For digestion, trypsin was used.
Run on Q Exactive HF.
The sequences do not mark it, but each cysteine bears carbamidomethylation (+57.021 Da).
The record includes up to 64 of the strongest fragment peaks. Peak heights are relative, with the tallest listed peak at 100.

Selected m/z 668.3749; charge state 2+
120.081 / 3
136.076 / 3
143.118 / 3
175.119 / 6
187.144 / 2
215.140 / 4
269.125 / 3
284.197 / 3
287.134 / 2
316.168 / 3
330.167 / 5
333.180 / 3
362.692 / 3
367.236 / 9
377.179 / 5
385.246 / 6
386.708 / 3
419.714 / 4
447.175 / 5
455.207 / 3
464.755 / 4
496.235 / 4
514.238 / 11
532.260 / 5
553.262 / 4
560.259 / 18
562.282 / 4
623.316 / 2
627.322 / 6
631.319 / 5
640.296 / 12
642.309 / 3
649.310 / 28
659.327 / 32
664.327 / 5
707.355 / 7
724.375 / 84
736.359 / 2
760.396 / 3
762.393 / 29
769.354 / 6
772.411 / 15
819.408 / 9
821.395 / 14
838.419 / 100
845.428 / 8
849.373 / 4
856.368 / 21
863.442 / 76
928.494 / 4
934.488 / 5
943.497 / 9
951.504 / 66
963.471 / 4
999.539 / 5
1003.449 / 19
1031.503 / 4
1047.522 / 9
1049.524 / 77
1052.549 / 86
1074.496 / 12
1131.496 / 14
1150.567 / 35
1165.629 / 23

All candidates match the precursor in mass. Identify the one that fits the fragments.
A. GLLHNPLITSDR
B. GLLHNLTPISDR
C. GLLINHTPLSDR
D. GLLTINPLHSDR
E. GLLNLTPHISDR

Choice D, GLLTINPLHSDR. Looking at matched b and y ions, we get 5 for A, 5 for B, 5 for C, 13 for D and 8 for E.

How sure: very strong, 99%
Marked peaks:
175.119,y1+ +R
377.179,y3+ +SD
514.238,y4+ +H
627.322,y5+ +L
724.375,y6+ +P
362.692,y6++
838.419,y7+ +N
419.714,y7++
951.504,y8+ +I
1052.549,y9+ +T
1165.629,y10+ +L
284.197,b3+ +GLL
385.246,b4+ +T
707.355,y6-NH3+
821.395,y7-NH3+
367.236,b4-H2O+
143.118,a2+
187.144,int. LT-CO
215.140,int. LT
Probable co-eluting peptide: NATWTLSNLCR, 2+, precursor 668.33. Ions: b3+ 287.134, y4+ 562.282, y5+ 649.310, y6+ 762.393, y7+ 863.442, y8+ 1049.524, y9+ 1150.567